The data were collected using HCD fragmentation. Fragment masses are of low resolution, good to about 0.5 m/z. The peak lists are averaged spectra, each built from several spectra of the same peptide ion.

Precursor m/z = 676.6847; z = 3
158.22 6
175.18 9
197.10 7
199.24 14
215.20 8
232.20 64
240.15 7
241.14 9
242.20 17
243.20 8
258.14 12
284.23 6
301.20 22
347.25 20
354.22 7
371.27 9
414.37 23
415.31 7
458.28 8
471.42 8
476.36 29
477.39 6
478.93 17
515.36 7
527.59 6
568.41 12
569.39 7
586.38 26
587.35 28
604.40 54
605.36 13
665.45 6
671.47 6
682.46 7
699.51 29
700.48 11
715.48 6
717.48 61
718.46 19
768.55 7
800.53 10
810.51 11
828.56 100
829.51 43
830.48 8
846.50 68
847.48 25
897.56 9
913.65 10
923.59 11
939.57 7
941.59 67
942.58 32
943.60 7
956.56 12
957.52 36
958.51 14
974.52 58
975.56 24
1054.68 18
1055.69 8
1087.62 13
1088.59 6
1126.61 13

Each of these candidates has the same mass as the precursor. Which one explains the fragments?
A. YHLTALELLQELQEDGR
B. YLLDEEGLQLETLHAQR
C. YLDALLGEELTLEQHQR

A, that is, YHLTALELLQELQEDGR.

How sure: secure
Fragment annotation: 175.18 -> y1; 232.20 -> y2; 347.25 -> y3; 476.36 -> y4; 604.40 -> y5; 717.48 -> y6; 846.50 -> y7; 974.52 -> y8; 1087.62 -> y9; 665.45 -> y11^2; 301.20 -> b2; 414.37 -> b3; 515.36 -> b4; 258.14 -> b4^2; 586.38 -> b5; 699.51 -> b6; 828.56 -> b7; 941.59 -> b8; 471.42 -> b8^2; 1054.68 -> b9; 158.22 -> y1-NH3; 215.20 -> y2-NH3; 458.28 -> y4-H2O; 587.35 -> y5-NH3; 956.56 -> y8-H2O; 957.52 -> y8-NH3; 478.93 -> y8-H2O^2; 568.41 -> b5-H2O; 810.51 -> b7-H2O; 923.59 -> b8-H2O; 671.47 -> a6; 800.53 -> a7; 415.31 -> b3 iso1; 477.39 -> y4 iso1; 605.36 -> y5 iso1; 700.48 -> b6 iso1; 718.46 -> y6 iso1; 829.51 -> b7 iso1; 847.48 -> y7 iso1; 942.58 -> b8 iso1; 958.51 -> y8-NH3 iso1; 975.56 -> y8 iso1; 1055.69 -> b9 iso1; 1088.59 -> y9 iso1